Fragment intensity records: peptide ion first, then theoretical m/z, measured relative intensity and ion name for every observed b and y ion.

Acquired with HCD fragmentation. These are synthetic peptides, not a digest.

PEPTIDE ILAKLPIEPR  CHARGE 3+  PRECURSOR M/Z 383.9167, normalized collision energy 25
136.59 4 y2^2
175.12 16 y1
227.18 95 b2
257.65 1 y4^2
272.17 245 y2
298.21 4 b3
306.18 105 y5^2
318.73 23 b6^2
362.72 57 y6^2
401.21 83 y3
426.31 216 b4
426.77 119 y7^2
462.29 315 y8^2
514.30 51 y4
518.83 373 y9^2
539.39 21 b5
611.35 999 y5
636.44 21 b6
724.44 294 y6
749.53 5 b7
852.53 26 y7
923.57 5 y8

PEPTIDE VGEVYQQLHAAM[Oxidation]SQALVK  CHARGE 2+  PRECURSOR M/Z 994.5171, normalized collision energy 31
147.11 463 y1
157.10 73 b2
246.18 537 y2
286.14 999 b3
359.27 340 y3
385.21 341 b4
430.30 244 y4
548.27 142 b5
645.39 106 y6
672.32 122 b12^2
676.33 96 b6
779.87 264 b14^2
792.43 81 y7
802.42 73 y14^2
815.39 562 b15^2
863.47 248 y8
917.47 293 b8
934.50 308 y9
1054.53 277 b9
1071.56 565 y10
1125.57 136 b10
1184.65 135 y11
1196.61 219 b11
1312.70 119 y12
1629.77 93 b15

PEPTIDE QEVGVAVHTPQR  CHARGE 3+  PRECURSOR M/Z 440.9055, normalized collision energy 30
175.12 371 y1
258.11 157 b2
303.18 87 y2
319.67 640 y5^2
369.21 196 y6^2
400.23 800 y3
404.72 481 y7^2
454.26 133 y8^2
482.77 947 y9^2
501.28 874 y4
532.30 320 y10^2
638.34 999 y5
737.41 239 y6
808.44 240 y7

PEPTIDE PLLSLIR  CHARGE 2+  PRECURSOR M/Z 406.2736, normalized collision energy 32
175.12 219 y1
211.14 310 b2
288.20 32 y2
324.23 25 b3
401.29 41 y3
411.26 13 b4
488.32 379 y4
524.34 7 b5
601.40 999 y5
714.49 521 y6

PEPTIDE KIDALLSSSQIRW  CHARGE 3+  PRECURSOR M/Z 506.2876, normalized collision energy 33
205.10 73 y1
237.64 8 y3^2
242.19 28 b2
271.17 8 b5^2
301.67 27 y4^2
327.71 28 b6^2
345.19 59 y5^2
357.21 61 b3
361.20 237 y2
388.71 17 y6^2
428.25 188 b4
432.22 7 y7^2
474.28 452 y3
541.33 999 b5
602.34 370 y4
654.42 303 b6
656.88 40 b12^2
689.37 439 y5
741.45 56 b7
776.40 338 y6
863.44 382 y7
915.51 7 b9
976.52 20 y8
1043.57 10 b10

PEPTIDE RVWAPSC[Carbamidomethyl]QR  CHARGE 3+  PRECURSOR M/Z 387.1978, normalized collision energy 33
175.12 485 y1
221.63 68 b3^2
232.11 15 y3^2
256.18 318 b2
257.15 13 b4^2
303.18 156 y2
324.15 282 y5^2
442.26 541 b3
463.21 386 y3
513.29 839 b4
550.24 999 y4
647.29 717 y5
718.33 17 y6

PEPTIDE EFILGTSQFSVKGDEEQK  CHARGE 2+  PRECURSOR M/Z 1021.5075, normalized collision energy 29
147.11 249 y1
275.17 238 y2
277.12 999 b2
390.20 598 b3
705.30 464 y6
770.37 537 y14^2
826.91 627 y15^2
833.40 201 y7
883.45 556 y16^2
1019.50 465 y9
1166.57 522 y10
1294.63 337 y11
1381.66 491 y12
1482.71 345 y13
1539.73 970 y14
1652.81 372 y15
1767.84 237 b16

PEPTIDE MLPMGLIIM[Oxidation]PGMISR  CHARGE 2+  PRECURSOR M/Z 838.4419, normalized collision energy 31
175.12 209 y1
643.33 226 b6
660.35 999 y6
716.38 703 y13^2
807.39 482 y7
920.47 747 y8
1033.55 600 y9
1146.64 179 y10
1203.66 537 y11
1334.70 175 y12
1431.75 185 y13

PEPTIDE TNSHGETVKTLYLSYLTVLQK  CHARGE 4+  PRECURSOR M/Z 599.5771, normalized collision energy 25
147.11 135 y1
216.10 36 b2
275.17 50 y2
351.23 177 y6^2
388.26 148 y3
432.76 70 y7^2
487.32 212 y4
511.26 71 b14^3
588.37 999 y5
636.99 67 b17^3
666.33 394 b12^2
701.46 483 y6
722.88 321 b13^2
766.39 568 b14^2
826.37 96 b8
847.92 380 b15^2
864.52 212 y7
904.46 59 b16^2
951.55 149 y8

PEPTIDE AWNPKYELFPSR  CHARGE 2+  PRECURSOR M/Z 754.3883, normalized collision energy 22
175.12 50 y1
258.12 366 b2
359.20 264 y3
372.17 350 b3
506.27 154 y4
520.28 59 y8^2
568.81 678 y9^2
597.31 48 b5
619.36 165 y5
625.83 999 y10^2
718.87 123 y11^2
748.40 203 y6
760.38 96 b6
889.42 107 b7
911.46 372 y7
1002.50 62 b8
1039.56 60 y8
1136.61 896 y9
1149.57 113 b9
1250.65 170 y10
1333.66 39 b11

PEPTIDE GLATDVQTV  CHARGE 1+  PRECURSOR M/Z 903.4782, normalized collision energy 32
118.09 323 y1
171.11 528 b2
219.13 160 y2
242.15 865 b3
343.20 405 b4
347.19 418 y3
446.26 47 y4
458.22 905 b5
557.29 999 b6
685.35 237 b7
786.40 200 b8

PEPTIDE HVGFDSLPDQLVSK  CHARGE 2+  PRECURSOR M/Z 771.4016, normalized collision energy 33
147.11 680 y1
234.14 506 y2
237.13 999 b2
333.21 140 y3
446.30 80 y4
556.25 89 b5
574.36 105 y5
698.35 94 b13^2
756.37 448 b7
786.44 454 y7
968.45 110 b9
986.55 168 y9
1096.51 145 b10
1209.59 146 b11
1305.67 339 y12
1404.74 96 y13

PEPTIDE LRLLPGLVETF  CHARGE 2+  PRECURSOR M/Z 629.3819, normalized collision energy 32
166.09 489 y1
267.13 594 y2
270.19 35 b2
325.72 18 b6^2
382.26 195 b7^2
383.28 42 b3
396.18 36 y3
431.80 102 b8^2
495.24 8 y4
496.36 376 b4
546.84 41 b10^2
593.41 19 b5
650.43 205 b6
762.40 104 y7
763.52 999 b7
862.59 696 b8
875.49 4 y8
991.63 738 b9
1092.68 79 b10